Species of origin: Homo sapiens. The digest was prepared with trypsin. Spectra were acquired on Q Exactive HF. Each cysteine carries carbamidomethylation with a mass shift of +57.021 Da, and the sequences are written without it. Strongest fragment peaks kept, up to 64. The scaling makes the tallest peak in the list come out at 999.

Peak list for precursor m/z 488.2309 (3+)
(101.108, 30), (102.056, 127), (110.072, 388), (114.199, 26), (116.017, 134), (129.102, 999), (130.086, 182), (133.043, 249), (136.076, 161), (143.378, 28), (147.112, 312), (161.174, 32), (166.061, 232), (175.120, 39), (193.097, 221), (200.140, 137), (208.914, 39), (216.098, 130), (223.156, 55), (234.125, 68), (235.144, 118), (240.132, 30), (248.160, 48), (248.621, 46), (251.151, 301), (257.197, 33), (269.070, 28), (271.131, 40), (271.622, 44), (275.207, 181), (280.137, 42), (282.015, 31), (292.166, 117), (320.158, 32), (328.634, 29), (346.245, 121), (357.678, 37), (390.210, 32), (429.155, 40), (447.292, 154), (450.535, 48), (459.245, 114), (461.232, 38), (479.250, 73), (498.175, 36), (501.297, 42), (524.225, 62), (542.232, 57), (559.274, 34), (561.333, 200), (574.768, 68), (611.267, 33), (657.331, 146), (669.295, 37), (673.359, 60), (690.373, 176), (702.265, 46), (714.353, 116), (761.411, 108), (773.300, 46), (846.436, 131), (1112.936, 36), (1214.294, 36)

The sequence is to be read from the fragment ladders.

Precursor: m/z 488.2309; charge: 3+; neutral mass: 1461.671 Da.

y series, read from the C-terminus, starting from water plus a proton (19.018):
y1 147.112: +128.094 = K
y2 275.207: +128.095 = K
y3 346.245: +71.038 = A
y4 447.292: +101.047 = T
y5 561.333: +114.041 = N
y6 690.373: +129.040 = E
y7 761.411: +71.038 = A
Delta (MH+ - last y): 701.27 = a stretch that the mass alone does not identify

Stepping through the b ions from the N-terminus, beginning from a proton (1.007):
b2 251.151: +250.144 = a gap that could be H + L/I
b? 542.232: +291.081 = a gap that could be C(+57.02) + M
b? 702.265: +160.033 = C(+57.02)
b? 773.300: +71.035 = A

Combined: [250.144 Da][291.081 Da]CAENTAKK. These steps give only the mass of each gap.

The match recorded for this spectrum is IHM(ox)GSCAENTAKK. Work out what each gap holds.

The gap of 250.144 is IH, calculated 250.143.
The gap of 291.081 is M(ox)GS, calculated 291.089.
Whole peptide: calculated 1461.670 Da, measured 1461.671.

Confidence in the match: 99%
Explained peaks: imm. K at 101.108, imm. E at 102.056, imm. H at 110.072, y1-H2O+ at 129.102, y1-NH3+ at 130.086, imm. C(cam) at 133.043, y1+ at 147.112, a2+ at 223.156, b2+ at 251.151, y2-H2O+ at 257.197, b5++ at 271.622, y2+ at 275.207, y3+ at 346.245, HM(ox)GS internal at 429.155, y4+ at 447.292, y12+++ at 450.535, y8++ at 461.232, b5-H2O+ at 524.225, b5+ at 542.232, y5+ at 561.333, y6-NH3+ at 673.359, y6+ at 690.373, b6+ at 702.265, y7+ at 761.411, b7+ at 773.300